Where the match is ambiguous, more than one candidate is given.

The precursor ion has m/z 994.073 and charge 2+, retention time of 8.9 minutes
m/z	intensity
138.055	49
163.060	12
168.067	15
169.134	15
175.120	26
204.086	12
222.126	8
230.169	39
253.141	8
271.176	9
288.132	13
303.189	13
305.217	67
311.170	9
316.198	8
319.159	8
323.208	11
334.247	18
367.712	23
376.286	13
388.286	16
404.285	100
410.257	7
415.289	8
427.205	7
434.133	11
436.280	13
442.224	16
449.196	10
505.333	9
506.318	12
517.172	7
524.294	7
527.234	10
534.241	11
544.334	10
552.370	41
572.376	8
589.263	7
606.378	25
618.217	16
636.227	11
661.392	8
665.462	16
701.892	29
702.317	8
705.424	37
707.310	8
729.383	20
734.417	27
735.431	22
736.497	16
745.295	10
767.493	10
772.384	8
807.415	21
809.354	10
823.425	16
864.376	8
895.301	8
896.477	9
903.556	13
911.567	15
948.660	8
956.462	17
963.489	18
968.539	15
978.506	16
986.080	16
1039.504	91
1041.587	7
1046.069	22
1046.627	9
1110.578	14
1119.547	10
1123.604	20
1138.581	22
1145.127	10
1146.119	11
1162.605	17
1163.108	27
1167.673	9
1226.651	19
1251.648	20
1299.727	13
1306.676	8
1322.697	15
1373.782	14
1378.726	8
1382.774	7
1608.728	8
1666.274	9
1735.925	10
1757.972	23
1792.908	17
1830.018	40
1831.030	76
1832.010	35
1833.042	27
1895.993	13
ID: (+304.21)-VTTC(+57.02)GTDVIALTK(+304.21), very high, 99%
Explained intensity: 28% | From protein: BLOC-1-related complex subunit 7 (BORCS7, Q96B45) | Measured neutral mass: 1986.131 Da | Order taken from the database: C4-G5, T6-D7, T12-K13
What each peak is: 305.217 is tag ion; 376.286 is a1; 404.285 is b1; 434.133 is internal C(+57.02)GTD; 505.333 is b2; 552.370 is y2; 606.378 is b3; 665.462 is y3; 736.497 is y4; 823.425 is b5; 948.660 is y6; 1039.504 is b7; 1046.627 is y7-NH3; 1110.578 is a8; 1138.581 is b8; 1251.648 is b9; 1322.697 is b10

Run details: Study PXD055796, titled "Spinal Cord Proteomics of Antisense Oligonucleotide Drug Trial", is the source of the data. Origin (species): Homo sapiens. Recorded for this sample: run type: fraction series; material: spinal cord tissue; extract: high-pH reversed-phase peptide fraction; fraction: 06. The digest was prepared with trypsin. Run on Orbitrap Astral, fragmented with HCD.